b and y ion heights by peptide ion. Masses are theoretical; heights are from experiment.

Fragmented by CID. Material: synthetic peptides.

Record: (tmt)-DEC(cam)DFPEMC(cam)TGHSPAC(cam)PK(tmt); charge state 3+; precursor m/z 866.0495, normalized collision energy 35
1571.6014 = 1300 [b11]
1514.5800 = 400 [b10]
1413.5322 = 500 [b9]
1343.6398 = 100 [y10]
1253.5016 = 1000 [b8]
1183.6091 = 400 [y9]
1126.4757 = 400 [y17 2+]
1122.4611 = 1500 [b7]
1082.5614 = 400 [y8]
1062.4100 = 1100 [b16 2+]
1025.5399 = 400 [y7]
993.4185 = 100 [b6]
981.9391 = 500 [y15 2+]
946.8762 = 100 [b14 2+]
924.4257 = 3101 [y14 2+]
898.3498 = 6499 [b13 2+]
896.3657 = 2700 [b5]
888.4811 = 3201 [y6]
854.8338 = 1200 [b12 2+]
850.8914 = 800 [y13 2+]
802.3651 = 3899 [y12 2+]
801.4490 = 10000 [y5]
749.2974 = 5000 [b4]
737.8438 = 1000 [y11 2+]
704.3962 = 700 [y4]
672.3235 = 300 [y10 2+]
634.2704 = 500 [b3]
633.3591 = 1200 [y3]
592.3082 = 200 [y9 2+]
541.7844 = 200 [y8 2+]
513.2736 = 300 [y7 2+]
474.2397 = 1400 [b2]
473.3285 = 2900 [y2]
444.7442 = 100 [y6 2+]
401.2281 = 100 [y5 2+]
376.2757 = 800 [y1]
345.1971 = 400 [b1]

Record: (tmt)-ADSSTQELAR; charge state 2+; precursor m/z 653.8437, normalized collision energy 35
1132.5684 = 2900 [b9]
1061.5312 = 2100 [b8]
1006.4800 = 2000 [y9]
948.4471 = 5698 [b7]
891.4531 = 10000 [y8]
819.4046 = 1801 [b6]
804.4210 = 900 [y7]
717.3890 = 700 [y6]
691.3460 = 1400 [b5]
616.3413 = 600 [y5]
590.2983 = 1300 [b4]
503.2663 = 1000 [b3]
488.2827 = 400 [y4]
416.2343 = 9102 [b2]
359.2401 = 3000 [y3]
301.2073 = 1300 [b1]
246.1561 = 200 [y2]

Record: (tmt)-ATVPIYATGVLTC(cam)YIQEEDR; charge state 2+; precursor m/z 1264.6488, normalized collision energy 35
1981.0667 = 500 [b16]
1930.9215 = 600 [y16]
1853.0081 = 1100 [b15]
1817.8374 = 4600 [y15]
1739.9240 = 600 [b14]
1654.7742 = 5000 [y14]
1583.7369 = 5698 [y13]
1576.8606 = 300 [b13]
1482.6893 = 5098 [y12]
1425.6678 = 1700 [y11]
1416.8300 = 700 [b12]
1326.5995 = 5801 [y10]
1315.7823 = 2200 [b11]
1213.5154 = 5000 [y9]
1202.6982 = 4700 [b10]
1112.4677 = 2600 [y8]
1103.6299 = 1801 [b9]
1046.6084 = 2000 [b8]
1014.4908 = 600 [y17 2+]
965.9644 = 200 [y16 2+]
952.4371 = 1899 [y7]
945.5607 = 3301 [b7]
874.5236 = 3000 [b6]
789.3737 = 900 [y6]
741.8483 = 100 [y12 2+]
711.4603 = 3401 [b5]
676.2897 = 800 [y5]
598.3762 = 700 [b4]
548.2311 = 600 [y4]
501.3234 = 10000 [b3]
419.1885 = 400 [y3]
402.2550 = 4500 [b2]

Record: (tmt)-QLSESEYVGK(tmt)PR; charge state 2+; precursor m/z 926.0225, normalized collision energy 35
1676.9259 = 2000 [b11]
1579.8732 = 4099 [b10]
1493.8162 = 8701 [y11]
1380.7321 = 9399 [y10]
1293.7001 = 2600 [y9]
1222.6154 = 1400 [b9]
1165.5939 = 8501 [b8]
1164.6575 = 10000 [y8]
1077.6254 = 2400 [y7]
1066.5254 = 3899 [b7]
948.5828 = 9302 [y6]
903.4621 = 8599 [b6]
838.9666 = 2400 [b11 2+]
790.4402 = 5400 [b10 2+]
785.5195 = 3501 [y5]
774.4195 = 2300 [b5]
747.4117 = 1600 [y11 2+]
690.8697 = 500 [y10 2+]
687.3875 = 8198 [b4]
686.4510 = 7202 [y4]
647.3536 = 200 [y9 2+]
629.4296 = 1700 [y3]
558.3448 = 2500 [b3]
474.7950 = 300 [y6 2+]
471.3128 = 4099 [b2]
358.2288 = 6099 [b1]
272.1717 = 900 [y2]

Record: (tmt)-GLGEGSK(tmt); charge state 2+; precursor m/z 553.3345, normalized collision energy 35
819.4774 = 2400 [y6]
730.3933 = 1500 [b6]
706.3933 = 7100 [y5]
649.3718 = 1600 [y4]
643.3613 = 1200 [b5]
586.3398 = 7002 [b4]
520.3292 = 10000 [y3]
463.3078 = 1500 [y2]
457.2972 = 2100 [b3]
410.2423 = 300 [y6 2+]
400.2757 = 3101 [b2]
376.2757 = 3799 [y1]
353.7003 = 200 [y5 2+]
287.1917 = 2900 [b1]

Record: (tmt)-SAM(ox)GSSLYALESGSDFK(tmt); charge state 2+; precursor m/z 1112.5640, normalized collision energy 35
1701.7839 = 6250 [b15]
1689.8533 = 1250 [y14]
1545.7998 = 1250 [y12]
1458.7678 = 1250 [y11]
1355.6714 = 2500 [b11]
1345.6837 = 3750 [y10]
1226.6288 = 2500 [b10]
1182.6204 = 3750 [y9]
1042.5077 = 2500 [b8]
998.4992 = 3750 [y7]
879.4443 = 1250 [b7]
869.4566 = 6250 [y6]
782.4246 = 2500 [y5]
523.3442 = 10000 [y2]
376.2757 = 1250 [y1]

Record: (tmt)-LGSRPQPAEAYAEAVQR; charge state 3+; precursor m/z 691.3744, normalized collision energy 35
1429.7070 = 941 [y13]
1236.6898 = 235 [b10]
1204.5957 = 2235 [y11]
1165.6527 = 235 [b9]
1107.5430 = 353 [y10]
1036.5059 = 1412 [y9]
949.5021 = 2471 [b16 2+]
907.4632 = 3411 [y8]
885.4728 = 1882 [b15 2+]
868.5202 = 588 [b6]
865.4344 = 2235 [y16 2+]
836.4261 = 9292 [y7]
800.4200 = 10000 [b13 2+]
793.4077 = 118 [y14 2+]
740.4617 = 706 [b5]
735.8987 = 3176 [b12 2+]
715.3572 = 235 [y13 2+]
700.3802 = 2942 [b11 2+]
673.3628 = 2825 [y6]
666.8307 = 471 [y12 2+]
643.4089 = 1059 [b4]
618.8485 = 118 [b10 2+]
602.3256 = 2118 [y5]
554.2751 = 235 [y10 2+]
518.8087 = 1059 [b8 2+]
487.3078 = 706 [b3]
483.2901 = 353 [b7 2+]
473.2831 = 6001 [y4]
434.7637 = 1059 [b6 2+]
402.2459 = 353 [y3]
400.2757 = 353 [b2]
370.7345 = 235 [b5 2+]
343.2543 = 823 [b1]
322.2081 = 1177 [b4 2+]
303.1775 = 235 [y2]
301.6665 = 118 [y5 2+]

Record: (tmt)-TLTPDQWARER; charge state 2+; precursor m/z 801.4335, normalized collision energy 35
1427.7480 = 2400 [b10]
1298.7054 = 400 [b9]
1271.6492 = 200 [y10]
1158.5651 = 200 [y9]
1142.6044 = 200 [b8]
1071.5673 = 200 [b7]
1057.5173 = 700 [y8]
960.4646 = 100 [y7]
885.4879 = 200 [b6]
845.4377 = 5801 [y6]
757.4293 = 10000 [b5]
717.3791 = 200 [y5]
714.3777 = 4299 [b10 2+]
649.8564 = 500 [b9 2+]
636.3282 = 100 [y10 2+]
545.3496 = 1801 [b3]
531.2997 = 100 [y4]
444.3019 = 1000 [b2]
423.2225 = 200 [y6 2+]
331.2179 = 400 [b1]
304.1616 = 200 [y2]

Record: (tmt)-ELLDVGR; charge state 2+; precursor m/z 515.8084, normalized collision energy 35
856.4977 = 600 [b6]
799.4763 = 500 [b5]
700.4079 = 10000 [b4]
672.4039 = 400 [y6]
585.3809 = 400 [b3]
559.3198 = 200 [y5]
472.2969 = 800 [b2]
446.2358 = 200 [y4]
359.2128 = 500 [b1]
331.2088 = 8198 [y3]
175.1190 = 700 [y1]

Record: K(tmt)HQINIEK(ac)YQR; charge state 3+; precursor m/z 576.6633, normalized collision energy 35
1233.6586 = 100 [y9]
1105.6000 = 1200 [y8]
992.5160 = 2800 [y7]
878.4730 = 1000 [y6]
777.4355 = 1100 [b10 2+]
765.3890 = 2700 [y5]
736.4667 = 200 [b4]
713.4062 = 600 [b9 2+]
685.8624 = 300 [y10 2+]
636.3464 = 1000 [y4]
631.8746 = 900 [b8 2+]
623.3827 = 500 [b3]
617.3329 = 900 [y9 2+]
553.3036 = 400 [y8 2+]
546.8218 = 1801 [b7 2+]
496.7616 = 1500 [y7 2+]
495.3241 = 4500 [b2]
482.3005 = 1700 [b6 2+]
466.2408 = 900 [y3]
439.7402 = 100 [y6 2+]
425.7585 = 2800 [b5 2+]
368.7370 = 1801 [b4 2+]
312.1950 = 10000 [b3 2+]
303.1775 = 2500 [y2]
248.1657 = 2600 [b2 2+]
175.1190 = 300 [y1]

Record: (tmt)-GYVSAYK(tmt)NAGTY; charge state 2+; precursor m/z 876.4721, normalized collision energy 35
1465.7524 = 300 [y11]
1412.7938 = 100 [b9]
1341.7567 = 200 [b8]
1302.6891 = 1200 [y10]
1227.7137 = 500 [b7]
1203.6207 = 3101 [y9]
1116.5887 = 1200 [y8]
1045.5516 = 1801 [y7]
882.4882 = 500 [y6]
785.9351 = 10000 [b11 2+]
735.4113 = 6201 [b10 2+]
733.3799 = 100 [y11 2+]
707.3926 = 8901 [b5]
671.3820 = 7202 [b8 2+]
636.3555 = 2200 [b4]
614.3605 = 3501 [b7 2+]
549.3234 = 2300 [b3]
525.2303 = 100 [y5]
523.2794 = 100 [y7 2+]
450.2550 = 2800 [b2]
287.1917 = 600 [b1]

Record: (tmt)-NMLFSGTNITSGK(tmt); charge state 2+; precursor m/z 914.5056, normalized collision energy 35
1484.7980 = 1899 [y12]
1452.7355 = 600 [b12]
1395.7140 = 800 [b11]
1353.7576 = 3799 [y11]
1308.6819 = 1899 [b10]
1240.6735 = 10000 [y10]
1207.6343 = 3601 [b9]
1094.5502 = 5698 [b8]
1093.6051 = 9600 [y9]
1006.5731 = 5200 [y8]
980.5073 = 1899 [b7]
949.5516 = 1600 [y7]
879.4596 = 1400 [b6]
848.5039 = 2800 [y6]
822.4381 = 4099 [b5]
735.4061 = 7598 [b4]
734.4610 = 2300 [y5]
621.3769 = 6001 [y4]
620.8404 = 400 [y10 2+]
588.3377 = 8599 [b3]
520.3292 = 3401 [y3]
475.2536 = 6299 [b2]
433.2972 = 2200 [y2]
376.2757 = 1300 [y1]
344.2131 = 3501 [b1]

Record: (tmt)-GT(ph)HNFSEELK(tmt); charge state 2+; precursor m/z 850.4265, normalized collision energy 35
1324.5773 = 1200 [b9]
1232.6472 = 10000 [y8]
1211.4932 = 1000 [b8]
1095.5884 = 2400 [y7]
1082.4506 = 600 [b7]
981.5454 = 1600 [y6]
953.4080 = 600 [b6]
866.3759 = 800 [b5]
834.4770 = 2300 [y5]
747.4450 = 1899 [y4]
719.3075 = 2500 [b4]
707.3343 = 900 [y9 2+]
662.7922 = 200 [b9 2+]
618.4024 = 1500 [y3]
606.2502 = 700 [b8 2+]
605.2646 = 400 [b3]
489.3598 = 1500 [y2]
468.2057 = 1500 [b2]
417.7422 = 200 [y5 2+]
376.2757 = 2400 [y1]
287.1917 = 300 [b1]